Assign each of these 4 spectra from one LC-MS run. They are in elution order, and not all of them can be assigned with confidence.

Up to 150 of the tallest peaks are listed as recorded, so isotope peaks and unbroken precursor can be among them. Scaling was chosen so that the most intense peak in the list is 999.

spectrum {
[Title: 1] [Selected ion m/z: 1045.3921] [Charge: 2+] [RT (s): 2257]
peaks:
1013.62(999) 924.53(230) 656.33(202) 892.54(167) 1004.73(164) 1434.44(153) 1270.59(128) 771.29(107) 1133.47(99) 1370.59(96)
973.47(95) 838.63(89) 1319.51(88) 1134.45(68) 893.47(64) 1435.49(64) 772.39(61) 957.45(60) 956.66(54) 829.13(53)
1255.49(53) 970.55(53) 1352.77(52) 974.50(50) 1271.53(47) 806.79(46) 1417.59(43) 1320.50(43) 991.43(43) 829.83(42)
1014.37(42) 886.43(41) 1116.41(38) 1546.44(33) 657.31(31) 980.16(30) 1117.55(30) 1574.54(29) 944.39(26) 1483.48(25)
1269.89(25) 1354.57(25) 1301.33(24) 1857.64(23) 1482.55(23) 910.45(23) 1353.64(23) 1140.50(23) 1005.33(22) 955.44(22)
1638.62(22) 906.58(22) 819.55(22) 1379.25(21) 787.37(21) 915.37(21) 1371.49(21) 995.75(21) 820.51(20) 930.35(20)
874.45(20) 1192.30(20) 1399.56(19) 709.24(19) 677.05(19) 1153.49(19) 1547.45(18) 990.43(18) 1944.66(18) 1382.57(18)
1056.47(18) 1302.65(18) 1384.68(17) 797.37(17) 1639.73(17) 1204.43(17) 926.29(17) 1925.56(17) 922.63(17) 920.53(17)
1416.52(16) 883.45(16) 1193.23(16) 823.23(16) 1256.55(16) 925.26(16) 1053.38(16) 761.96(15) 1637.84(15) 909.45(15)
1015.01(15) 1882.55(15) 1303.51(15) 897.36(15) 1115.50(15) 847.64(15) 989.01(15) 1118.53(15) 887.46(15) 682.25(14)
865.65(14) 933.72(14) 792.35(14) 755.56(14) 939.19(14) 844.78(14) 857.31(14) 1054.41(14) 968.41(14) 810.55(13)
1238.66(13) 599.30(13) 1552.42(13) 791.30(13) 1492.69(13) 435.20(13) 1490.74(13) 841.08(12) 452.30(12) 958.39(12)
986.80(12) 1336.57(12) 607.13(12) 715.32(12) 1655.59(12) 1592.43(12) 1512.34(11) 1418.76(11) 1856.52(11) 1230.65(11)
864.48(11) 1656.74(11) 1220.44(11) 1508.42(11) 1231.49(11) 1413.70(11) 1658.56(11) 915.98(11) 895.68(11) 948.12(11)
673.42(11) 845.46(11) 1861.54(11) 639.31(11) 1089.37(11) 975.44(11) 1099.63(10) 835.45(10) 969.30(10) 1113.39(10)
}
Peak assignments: y5 656.33, y6 +D 771.29, y7 +D 886.43, y8 +S 973.47, y9 +C[+57.0215] 1133.47, y10 +H 1270.59, y11 +M[+15.9949] 1417.59, y13(2+) +EE 838.63, y15(2+) +GD 924.53, b8 957.45, b11 +C[+57.0215]SD 1319.51, b12 +D 1434.44, b14 +GF 1638.62, y8-H2O 955.44, y9-NH3 1116.41, y5 iso1 657.31, y6 iso1 772.39, y7 iso1 887.46, b8 iso1 958.39, y8 iso1 974.50, y9 iso1 1134.45, y10 iso1 1271.53, b11 iso1 1320.50, y11 iso1 1418.76, b12 iso1 1435.49, b14 iso1 1639.73
Candidate: IEGDEEM[+15.9949]HC[+57.0215]SDDGFW[+31.9898]SK (very likely)
Elemental formula: C85H120N22O36S2
Theoretical neutral mass: 2088.7677 Da
Share of listed intensity explained: 33%

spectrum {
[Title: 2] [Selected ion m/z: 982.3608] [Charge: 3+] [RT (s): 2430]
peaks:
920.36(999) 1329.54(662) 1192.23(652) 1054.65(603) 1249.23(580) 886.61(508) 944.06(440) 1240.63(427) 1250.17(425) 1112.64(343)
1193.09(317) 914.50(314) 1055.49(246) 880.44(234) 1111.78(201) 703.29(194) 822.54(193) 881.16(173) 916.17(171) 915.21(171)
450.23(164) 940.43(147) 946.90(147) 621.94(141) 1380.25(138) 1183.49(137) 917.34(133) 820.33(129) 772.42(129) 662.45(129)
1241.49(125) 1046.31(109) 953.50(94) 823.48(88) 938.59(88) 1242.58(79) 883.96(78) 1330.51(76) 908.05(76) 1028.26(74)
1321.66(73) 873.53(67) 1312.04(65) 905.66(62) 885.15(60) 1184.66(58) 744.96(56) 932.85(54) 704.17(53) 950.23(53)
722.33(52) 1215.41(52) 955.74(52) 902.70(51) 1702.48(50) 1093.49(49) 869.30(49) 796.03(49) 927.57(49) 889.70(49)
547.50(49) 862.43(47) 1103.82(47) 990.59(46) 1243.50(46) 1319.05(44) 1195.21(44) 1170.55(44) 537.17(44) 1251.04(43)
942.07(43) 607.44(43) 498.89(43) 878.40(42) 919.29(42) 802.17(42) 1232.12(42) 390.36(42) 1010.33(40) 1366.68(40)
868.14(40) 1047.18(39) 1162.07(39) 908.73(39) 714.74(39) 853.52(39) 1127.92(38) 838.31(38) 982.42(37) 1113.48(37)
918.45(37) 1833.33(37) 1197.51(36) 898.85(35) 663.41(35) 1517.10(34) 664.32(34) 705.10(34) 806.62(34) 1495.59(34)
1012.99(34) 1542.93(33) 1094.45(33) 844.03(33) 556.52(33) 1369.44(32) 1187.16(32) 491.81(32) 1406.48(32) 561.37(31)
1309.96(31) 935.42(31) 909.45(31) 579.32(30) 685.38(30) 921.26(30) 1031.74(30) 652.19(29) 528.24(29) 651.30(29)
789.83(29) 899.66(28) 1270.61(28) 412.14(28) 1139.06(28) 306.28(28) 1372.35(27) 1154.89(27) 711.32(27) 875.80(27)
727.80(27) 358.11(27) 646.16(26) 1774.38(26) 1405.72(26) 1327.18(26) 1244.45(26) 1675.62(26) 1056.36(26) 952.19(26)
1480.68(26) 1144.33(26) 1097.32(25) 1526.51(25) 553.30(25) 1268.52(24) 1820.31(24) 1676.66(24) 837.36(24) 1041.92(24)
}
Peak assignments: y3 +FKR 450.23, y5 +PD 662.45, y6 +C[+57.0215] 822.54, y8 +EC[+57.0215] 1111.78, y9(2+) +M 621.94, y10 +Y 1405.72, y10(2+) 703.29, y13(2+) +C[+57.0215]QH 916.17, y16(2+) +DYN[+0.9840] 1112.64, y17(2+) +C[+57.0215] 1192.23, y19(2+) +C[+57.0215]N 1329.54, y20(2+) +T 1380.25, y20(3+) 920.36, y21(3+) +A 944.06, b6 722.33, b7 +D 837.36, y15-H2O(2+) 1046.31, y17-H2O(2+) 1183.49, b7-NH3 820.33, y5 iso1 663.41, y6 iso1 823.48
Candidate: DATC[+57.0215]NC[+57.0215]DYN[+0.9840]C[+57.0215]QHYMEC[+57.0215]C[+57.0215]PDFKR (long shot); alternatively DATC[+57.0215]NC[+57.0215]DYNC[+57.0215]QHYMEC[+57.0215]C[+57.0215]PDFKR isolated at M+1 (long shot); alternatively DATC[+57.0215]NC[+57.0215]DYNC[+57.0215]Q[+0.9840]HYMEC[+57.0215]C[+57.0215]PDFKR (long shot)

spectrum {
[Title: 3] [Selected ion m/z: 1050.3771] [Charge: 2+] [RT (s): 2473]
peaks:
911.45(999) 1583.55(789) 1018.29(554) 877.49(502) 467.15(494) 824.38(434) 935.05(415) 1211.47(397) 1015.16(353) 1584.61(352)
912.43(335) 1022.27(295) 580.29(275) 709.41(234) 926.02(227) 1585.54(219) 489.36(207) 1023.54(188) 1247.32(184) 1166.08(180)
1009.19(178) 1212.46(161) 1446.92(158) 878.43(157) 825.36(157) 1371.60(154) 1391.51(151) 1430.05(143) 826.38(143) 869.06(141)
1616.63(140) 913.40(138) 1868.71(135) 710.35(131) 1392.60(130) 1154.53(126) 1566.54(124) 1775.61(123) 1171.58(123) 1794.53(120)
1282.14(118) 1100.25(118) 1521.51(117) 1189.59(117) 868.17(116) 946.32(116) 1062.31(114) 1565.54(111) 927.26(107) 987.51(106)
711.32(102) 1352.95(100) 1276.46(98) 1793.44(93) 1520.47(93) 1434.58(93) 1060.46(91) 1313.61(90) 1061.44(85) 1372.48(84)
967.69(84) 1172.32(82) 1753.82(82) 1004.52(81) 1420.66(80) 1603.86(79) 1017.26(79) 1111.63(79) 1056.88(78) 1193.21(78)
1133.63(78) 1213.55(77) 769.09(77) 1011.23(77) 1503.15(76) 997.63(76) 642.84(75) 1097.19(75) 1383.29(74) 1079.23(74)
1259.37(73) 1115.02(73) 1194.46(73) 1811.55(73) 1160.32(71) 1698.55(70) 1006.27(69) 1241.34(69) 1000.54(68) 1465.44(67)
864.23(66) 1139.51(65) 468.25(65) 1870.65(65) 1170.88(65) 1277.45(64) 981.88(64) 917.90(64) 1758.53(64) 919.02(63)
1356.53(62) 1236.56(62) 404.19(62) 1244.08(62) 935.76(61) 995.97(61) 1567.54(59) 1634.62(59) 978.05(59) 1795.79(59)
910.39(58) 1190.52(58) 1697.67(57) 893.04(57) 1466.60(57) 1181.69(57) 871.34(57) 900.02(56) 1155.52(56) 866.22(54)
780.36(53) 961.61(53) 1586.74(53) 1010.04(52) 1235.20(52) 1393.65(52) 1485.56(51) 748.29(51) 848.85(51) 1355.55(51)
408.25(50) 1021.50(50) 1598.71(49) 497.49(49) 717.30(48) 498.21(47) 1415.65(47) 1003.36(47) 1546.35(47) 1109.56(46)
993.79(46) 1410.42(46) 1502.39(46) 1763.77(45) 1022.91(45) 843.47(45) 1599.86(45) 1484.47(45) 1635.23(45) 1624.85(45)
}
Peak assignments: y3 +C[+57.0215]C[+57.0215]K 467.15, y4 +L 580.29, y5 +E 709.41, y6 +D 824.38, y7 +S 911.45, y9 +DQ 1154.53, y10 +G 1211.47, y11 +C[+57.0215] 1371.60, y13 +N[-17.0265]D 1583.55, y14(2+) +I 848.85, y15 +G 1753.82, y15(2+) 877.49, y16 +D 1868.71, y16(2+) 935.05, y17(2+) +C[+57.0215] 1015.16, b4 404.19, b9 946.32, b12 +DQS 1276.46, b13 +D 1391.51, b14 +E 1520.47, y8-H2O 1021.50, y10-NH3 1194.46, y13-H2O 1565.54, y13-NH3 1566.54, y16-H2O(2+) 926.02, b8-H2O 871.34, b11-NH3 1172.32, b12-NH3 1259.37, b15-NH3 1616.63, b16-H2O 1775.61, y3 iso1 468.25, y5 iso1 710.35, y6 iso1 825.36, y7 iso1 912.43, y9 iso1 1155.52, y10 iso1 1212.46, b12 iso1 1277.45, y11 iso1 1372.48, b13 iso1 1392.60, y13-NH3 iso1 1567.54, y13 iso1 1584.61
Candidate: AC[+57.0215]DGIN[-17.0265]DC[+57.0215]GDQSDELC[+57.0215]C[+57.0215]K (likely)

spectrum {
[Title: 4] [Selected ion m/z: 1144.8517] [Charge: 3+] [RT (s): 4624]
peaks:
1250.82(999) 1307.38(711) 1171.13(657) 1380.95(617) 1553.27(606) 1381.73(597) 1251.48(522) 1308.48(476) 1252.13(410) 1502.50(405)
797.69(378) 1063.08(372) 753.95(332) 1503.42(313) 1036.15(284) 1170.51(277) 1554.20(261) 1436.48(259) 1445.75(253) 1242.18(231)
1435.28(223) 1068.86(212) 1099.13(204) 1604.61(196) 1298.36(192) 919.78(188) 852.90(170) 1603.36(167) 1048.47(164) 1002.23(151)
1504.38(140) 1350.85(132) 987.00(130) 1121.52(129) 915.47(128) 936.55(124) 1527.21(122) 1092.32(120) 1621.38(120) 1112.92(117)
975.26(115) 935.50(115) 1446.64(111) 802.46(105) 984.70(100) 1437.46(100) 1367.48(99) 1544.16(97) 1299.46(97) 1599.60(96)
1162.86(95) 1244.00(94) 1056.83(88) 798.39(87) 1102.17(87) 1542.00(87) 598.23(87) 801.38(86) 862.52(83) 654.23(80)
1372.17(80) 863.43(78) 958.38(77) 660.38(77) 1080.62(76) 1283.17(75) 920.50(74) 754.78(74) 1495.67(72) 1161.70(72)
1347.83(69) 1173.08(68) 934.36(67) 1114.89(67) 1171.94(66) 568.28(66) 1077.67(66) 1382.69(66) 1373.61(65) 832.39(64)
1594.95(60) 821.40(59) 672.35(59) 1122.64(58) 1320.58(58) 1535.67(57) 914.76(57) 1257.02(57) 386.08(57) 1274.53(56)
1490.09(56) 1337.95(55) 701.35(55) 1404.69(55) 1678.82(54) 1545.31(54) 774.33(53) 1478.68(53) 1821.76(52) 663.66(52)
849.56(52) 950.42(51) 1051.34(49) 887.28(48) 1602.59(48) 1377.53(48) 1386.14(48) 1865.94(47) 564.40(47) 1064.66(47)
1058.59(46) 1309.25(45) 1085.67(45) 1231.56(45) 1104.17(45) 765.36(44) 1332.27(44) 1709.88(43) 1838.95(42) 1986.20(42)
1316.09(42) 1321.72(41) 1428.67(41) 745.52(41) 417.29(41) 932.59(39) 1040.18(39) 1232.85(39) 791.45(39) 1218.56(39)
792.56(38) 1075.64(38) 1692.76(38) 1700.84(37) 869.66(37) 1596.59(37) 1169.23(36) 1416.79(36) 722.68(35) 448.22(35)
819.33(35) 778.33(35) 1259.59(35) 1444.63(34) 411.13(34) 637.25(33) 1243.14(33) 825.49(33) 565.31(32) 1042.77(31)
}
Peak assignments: y3 +LER 417.29, y4 +F 564.40, y7 +GAV 791.45, y9 +SG 935.50, y10 +E 1064.66, y11 +G 1121.52, y14(2+) +PC[+57.0215]K 753.95, y15(2+) +S 797.69, y17(2+) +DE 919.78, y19(2+) +Q[+0.9840]E 1048.47, y20(2+) +T 1099.13, y22(2+) +SG 1171.13, y23(2+) +C[+57.0215] 1250.82, y24(2+) +L 1307.38, y25(2+) +F 1380.95, y27(2+) +DQ 1502.50, y27(3+) 1002.23, y28(2+) +T 1553.27, y28(3+) 1036.15, y29(3+) +V 1068.86, y30(3+) +V 1102.17, b6 672.35, b7 +F 819.33, b8 +L 932.59, b14(2+) 798.39, b27(2+) 1435.28, y16-H2O(2+) 852.90, y23-H2O(2+) 1242.18, y25-H2O(2+) 1372.17, y28-H2O(2+) 1544.16, b6-H2O 654.23, b7-H2O 801.38, b7-NH3 802.46, b11-H2O 1218.56, b12-NH3 1320.58, b9 or b19(2+) 1092.32, y11 iso1 1122.64
Candidate: EVVTDQFLC[+57.0215]SGTQ[+0.9840]EDESPC[+57.0215]KGESGGAVFLER (very likely)
Elemental formula: C143H222N38O56S2
Theoretical neutral mass: 3431.5133 Da
Share of listed intensity explained: 43%

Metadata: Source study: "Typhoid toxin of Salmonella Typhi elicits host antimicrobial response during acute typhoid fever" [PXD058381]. Sampled organism(s): Homo sapiens. Plasma proteomics of human participants challenged with wild-type toxigenic or toxin-negative Salmonella Typhi, compared with uninfected baseline samples. The study asks which host proteins are released in response to typhoid toxin during bacteraemia. Sample conditions: material: blood plasma, immunodepleted of 14 abundant proteins. The sample was digested using trypsin. These are CID spectra acquired on LTQ Orbitrap Elite. Fragments were measured at unit resolution, so match them within 0.5 m/z.